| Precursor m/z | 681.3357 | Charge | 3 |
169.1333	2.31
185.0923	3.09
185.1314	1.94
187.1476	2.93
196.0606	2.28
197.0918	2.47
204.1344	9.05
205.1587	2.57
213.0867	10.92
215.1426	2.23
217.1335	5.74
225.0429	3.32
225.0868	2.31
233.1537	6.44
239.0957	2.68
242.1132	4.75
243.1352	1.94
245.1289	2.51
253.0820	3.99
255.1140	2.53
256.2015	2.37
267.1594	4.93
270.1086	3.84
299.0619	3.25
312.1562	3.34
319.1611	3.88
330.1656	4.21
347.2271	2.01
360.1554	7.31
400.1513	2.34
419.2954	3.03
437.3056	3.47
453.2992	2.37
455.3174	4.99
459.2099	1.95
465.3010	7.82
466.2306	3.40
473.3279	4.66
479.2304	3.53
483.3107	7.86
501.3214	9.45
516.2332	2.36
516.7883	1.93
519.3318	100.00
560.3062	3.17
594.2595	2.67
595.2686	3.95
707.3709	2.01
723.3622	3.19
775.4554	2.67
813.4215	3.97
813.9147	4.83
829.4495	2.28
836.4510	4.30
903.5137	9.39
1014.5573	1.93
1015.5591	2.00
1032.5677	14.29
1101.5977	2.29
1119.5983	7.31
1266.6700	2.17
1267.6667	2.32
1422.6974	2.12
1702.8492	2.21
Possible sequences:
* (cam)-DPFPDFFSPVLKEFDGK	55%
* DPFPD(cam)FFSPVLKEFDGK	5%
The site of the modification is ambiguous.
Observed mass: 2040.985 Da
Peak labels (top candidate):
204.1344 y2
242.1132 a2
270.1086 b2
319.1611 y3
360.1554 int FPD
466.2306 y4
479.2304 int FFSP
516.7883 y9(2+)
560.3062 y10(2+)
594.2595 int PDFFS
595.2686 y5
707.3709 y12(2+)
723.3622 y6
813.4215 y14(2+)
836.4510 y7
1014.5573 y9-H2O
1015.5591 y9-NH3
1032.5677 y9
1101.5977 y10-H2O
1119.5983 y10
1266.6700 y11
1267.6667 y11 13C

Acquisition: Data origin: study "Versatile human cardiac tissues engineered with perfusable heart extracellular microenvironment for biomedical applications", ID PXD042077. Sample source (organism): Sus scrofa domesticus. Sample conditions: material: decellularized heart extracellular matrix hydrogel. The protease used was trypsin. Measured on Q Exactive HF (HCD).